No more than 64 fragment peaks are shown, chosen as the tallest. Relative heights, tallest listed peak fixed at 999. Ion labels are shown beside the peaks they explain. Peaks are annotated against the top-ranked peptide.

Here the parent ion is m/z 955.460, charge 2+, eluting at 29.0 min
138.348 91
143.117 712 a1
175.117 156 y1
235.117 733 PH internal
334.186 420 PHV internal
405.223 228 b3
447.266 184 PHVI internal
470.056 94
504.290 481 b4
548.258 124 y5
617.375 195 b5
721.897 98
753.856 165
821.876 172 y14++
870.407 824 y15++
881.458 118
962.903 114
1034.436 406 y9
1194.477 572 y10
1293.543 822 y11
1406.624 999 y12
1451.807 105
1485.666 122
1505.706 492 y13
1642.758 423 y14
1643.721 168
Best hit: (cam)-IPHVIVC(cam)GHYEC(cam)GGVR, good
Modifications: carbamidomethylation on the N-terminus, carbamidomethylation on C7 and carbamidomethylation on C12; Calculated mass: 1908.9087 Da; Explained intensity: 88%; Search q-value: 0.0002; Taxon: Phaeodactylum tricornutum; Measured neutral mass: 1908.905 Da

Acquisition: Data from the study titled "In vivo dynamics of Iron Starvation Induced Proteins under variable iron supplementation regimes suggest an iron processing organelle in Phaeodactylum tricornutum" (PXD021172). Organism: Phaeodactylum tricornutum. Proteins were subjected to digestion with trypsin. Instrument for these spectra: Q Exactive Plus.